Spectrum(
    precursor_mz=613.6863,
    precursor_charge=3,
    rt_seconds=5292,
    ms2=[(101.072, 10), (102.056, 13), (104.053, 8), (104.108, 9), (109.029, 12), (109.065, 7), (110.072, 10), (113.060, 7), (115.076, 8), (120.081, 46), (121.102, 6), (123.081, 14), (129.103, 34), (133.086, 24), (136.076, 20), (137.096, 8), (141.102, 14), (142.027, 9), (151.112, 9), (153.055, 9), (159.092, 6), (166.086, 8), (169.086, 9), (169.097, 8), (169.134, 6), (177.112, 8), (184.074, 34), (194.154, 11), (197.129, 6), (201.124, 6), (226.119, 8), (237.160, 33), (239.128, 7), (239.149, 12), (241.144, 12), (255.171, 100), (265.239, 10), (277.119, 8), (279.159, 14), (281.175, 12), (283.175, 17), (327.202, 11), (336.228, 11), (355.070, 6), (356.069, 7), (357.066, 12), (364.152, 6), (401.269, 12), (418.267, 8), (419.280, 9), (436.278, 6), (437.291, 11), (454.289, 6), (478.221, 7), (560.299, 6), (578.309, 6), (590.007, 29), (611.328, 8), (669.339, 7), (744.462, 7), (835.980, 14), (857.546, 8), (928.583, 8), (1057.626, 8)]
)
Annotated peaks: 101.072 Imm-Q | 102.056 Imm-E | 104.053 Imm-M | 129.103 y1-H2O | 141.102 a2 | 169.097 b2 | 226.119 b3 | 590.007 y16+++ | 669.339 b7 | 744.462 y6 | 835.980 y15++ | 857.546 y7 | 928.583 y8 | 1057.626 y9
Putative peptide: APGAMLQIEALQEVLKK [0.90]
Elemental formula: C82H143N21O24S; Calculated monoisotopic mass: 1838.0336 Da; Mass error: +1.9 ppm; Explained intensity: 21%; Protein match: Cocaine- and amphetamine-regulated transcript protein (Cartpt, P56388); Protein positions: 60-76; Protein's organism: Mus musculus

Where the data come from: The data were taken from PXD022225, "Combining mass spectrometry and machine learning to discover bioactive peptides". Origin (species): Mus musculus. Which protease was used? None; the peptides were measured undigested. Fragmentation technique: HCD.